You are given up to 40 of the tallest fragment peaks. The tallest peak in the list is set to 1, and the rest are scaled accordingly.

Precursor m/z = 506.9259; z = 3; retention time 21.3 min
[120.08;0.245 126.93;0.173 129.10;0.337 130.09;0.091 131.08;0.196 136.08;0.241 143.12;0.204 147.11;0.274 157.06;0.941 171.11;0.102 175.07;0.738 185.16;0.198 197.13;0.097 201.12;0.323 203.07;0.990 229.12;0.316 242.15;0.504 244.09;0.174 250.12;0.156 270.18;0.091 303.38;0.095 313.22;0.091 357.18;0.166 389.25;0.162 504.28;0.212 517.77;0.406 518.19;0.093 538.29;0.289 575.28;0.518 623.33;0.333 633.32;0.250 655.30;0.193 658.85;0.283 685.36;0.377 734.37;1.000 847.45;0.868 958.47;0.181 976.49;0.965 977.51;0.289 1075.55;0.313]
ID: SDAGLVEISE(+14.02)DNKK
Match confidence: 0.60
Precursor neutral mass: 1517.756 Da
Interpreted peaks:
mz,ion
129.10,y1-H2O
130.09,y1-NH3
143.12,int(GL-CO)
147.11,y1
171.11,int(GL)
175.07,a2
201.12,int(IS)
203.07,b2
229.12,int(VE)
242.15,int(AGL)
244.09,int(DAG)
270.18,int(GLV)
357.18,int(DAGL)
389.25,y3
504.28,y4
538.29,y9 2+
623.33,y11 2+
658.85,y12 2+
734.37,y6
847.45,y7
958.47,y8-H2O
976.49,y8
1075.55,y9

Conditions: The enzyme used for digestion was trypsin. MS2 fragmentation method: HCD.